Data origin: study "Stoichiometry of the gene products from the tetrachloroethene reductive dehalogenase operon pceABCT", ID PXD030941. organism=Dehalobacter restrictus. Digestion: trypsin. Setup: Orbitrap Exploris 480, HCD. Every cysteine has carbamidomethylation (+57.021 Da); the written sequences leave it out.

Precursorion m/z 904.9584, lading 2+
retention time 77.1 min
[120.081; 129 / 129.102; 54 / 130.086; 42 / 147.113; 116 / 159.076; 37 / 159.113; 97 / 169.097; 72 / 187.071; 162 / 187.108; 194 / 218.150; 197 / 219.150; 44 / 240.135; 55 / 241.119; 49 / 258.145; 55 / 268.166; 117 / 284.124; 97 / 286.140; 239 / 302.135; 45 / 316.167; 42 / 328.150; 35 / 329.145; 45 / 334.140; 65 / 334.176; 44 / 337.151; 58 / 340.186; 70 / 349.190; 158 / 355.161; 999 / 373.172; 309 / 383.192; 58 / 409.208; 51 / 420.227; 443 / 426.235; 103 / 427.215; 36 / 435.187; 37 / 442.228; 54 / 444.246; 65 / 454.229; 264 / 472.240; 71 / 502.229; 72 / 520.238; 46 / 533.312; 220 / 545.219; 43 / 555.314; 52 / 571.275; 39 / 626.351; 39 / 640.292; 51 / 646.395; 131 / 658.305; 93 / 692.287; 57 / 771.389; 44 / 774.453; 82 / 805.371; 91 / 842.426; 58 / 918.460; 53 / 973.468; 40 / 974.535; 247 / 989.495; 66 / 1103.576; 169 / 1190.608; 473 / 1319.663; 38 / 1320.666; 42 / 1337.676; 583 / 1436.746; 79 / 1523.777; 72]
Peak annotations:
mz,ion
355.161,b(4)-H2O+
1337.676,y(12)+
1190.608,y(11)+
420.227,y(4)+
373.172,b(4)+
454.229,b(5)-H2O+
974.535,y(9)+
286.140,b(3)+
533.312,y(5)+
218.150,y(2)+
187.108,internal VS
1103.576,y(10)+
187.071,b(2)+
349.190,y(3)+
646.395,y(6)+
120.081,imm. F
147.113,y(1)+
159.113,internal VS-CO
284.124,internal DVS-H2O
774.453,y(7)+
1436.746,y(13)+
169.097,internal VS-H2O
1523.777,y(14)+
472.240,b(5)+
444.246,a(5)+
258.145,a(3)+
129.102,y(1)-H2O+
442.228,internal AEQL
302.135,internal DVS
329.145,internal AEQ
334.176,internal SVF
316.167,internal IAM
1320.666,y(12)-H2O+ iso1
130.086,y(1)-NH3+
1319.663,y(12)-H2O+
159.076,a(2)+
435.187,internal FSEA
Peptide candidates:
1. ADVSVFSEAEQLIAMAK, probability 99%
PTMs: none | Molecular formula: C79H129N19O27S | Calculated mass: 1807.9026 Da | Mass error: -0.2 ppm | Explained intensity: 80% | Bonds covered: 14 of 16 | From protein: 3-oxoacyl-[acyl-carrier-protein] reductase (fabG, A0A857DLU7) | Position in protein: 61-77 | Protein's organism: Dehalobacter restrictus | Residues whose order the peaks leave open: A1-D2, A9-E10